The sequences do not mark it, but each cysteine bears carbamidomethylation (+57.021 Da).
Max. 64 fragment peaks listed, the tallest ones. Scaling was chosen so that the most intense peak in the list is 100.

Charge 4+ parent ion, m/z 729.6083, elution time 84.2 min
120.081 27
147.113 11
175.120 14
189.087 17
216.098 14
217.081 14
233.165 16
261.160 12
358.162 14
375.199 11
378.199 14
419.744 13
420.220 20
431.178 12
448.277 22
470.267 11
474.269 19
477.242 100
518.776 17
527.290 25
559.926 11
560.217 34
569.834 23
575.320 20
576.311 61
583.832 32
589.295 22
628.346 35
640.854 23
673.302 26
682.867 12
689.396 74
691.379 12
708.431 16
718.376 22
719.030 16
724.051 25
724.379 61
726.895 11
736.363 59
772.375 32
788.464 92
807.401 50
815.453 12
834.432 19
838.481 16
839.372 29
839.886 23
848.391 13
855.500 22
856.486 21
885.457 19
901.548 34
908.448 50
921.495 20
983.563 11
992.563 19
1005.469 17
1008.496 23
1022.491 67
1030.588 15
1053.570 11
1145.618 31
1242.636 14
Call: FCKYEHDDIVSTVTVLSSGTQAVSGSK, probability 60%
Assignments:
120.081 27 immonium F
147.113 11 y1
175.120 14 ?
189.087 17 ?
216.098 14 ?
217.081 14 ?
233.165 16 ?
261.160 12 ?
358.162 14 ?
375.199 11 ?
378.199 14 y4
419.744 13 ?
420.220 20 ?
431.178 12 ?
448.277 22 ?
470.267 11 ?
474.269 19 ?
477.242 100 ?
518.776 17 ?
527.290 25 ?
559.926 11 ?
560.217 34 ?
569.834 23 ?
575.320 20 ?
576.311 61 ?
583.832 32 ?
589.295 22 ?
628.346 35 ?
640.854 23 ?
673.302 26 ?
682.867 12 ?
689.396 74 ?
691.379 12 ?
708.431 16 ?
718.376 22 ?
719.030 16 ?
724.051 25 ?
724.379 61 ?
726.895 11 ?
736.363 59 ?
772.375 32 ?
788.464 92 ?
807.401 50 ?
815.453 12 ?
834.432 19 y9
838.481 16 ?
839.372 29 ?
839.886 23 ?
848.391 13 b14++
855.500 22 ?
856.486 21 ?
885.457 19 ?
901.548 34 ?
908.448 50 ?
921.495 20 ?
983.563 11 ?
992.563 19 ?
1005.469 17 ?
1008.496 23 y11
1022.491 67 ?
1030.588 15 ?
1053.570 11 ?
1145.618 31 ?
1242.636 14 ?
Looks chimeric with: LRKDDPLTNLNTAFDVAER/3 at m/z 730.05, with 175.120: y1 | 375.199: y3 | 474.269: y4 | 589.295: y5 | 628.346: b5 | 736.363: y6 | 807.401: y7 | 838.481: b7 | 908.448: y8 | 1022.491: y9 | 1053.570: b9

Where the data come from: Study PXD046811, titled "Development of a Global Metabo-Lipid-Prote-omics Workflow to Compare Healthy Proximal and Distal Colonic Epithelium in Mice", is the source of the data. Source organism: Mus musculus. Sample conditions: genotype: wild type; health: healthy. Digestion protease: trypsin. Run on Q Exactive HF-X, fragmented with HCD.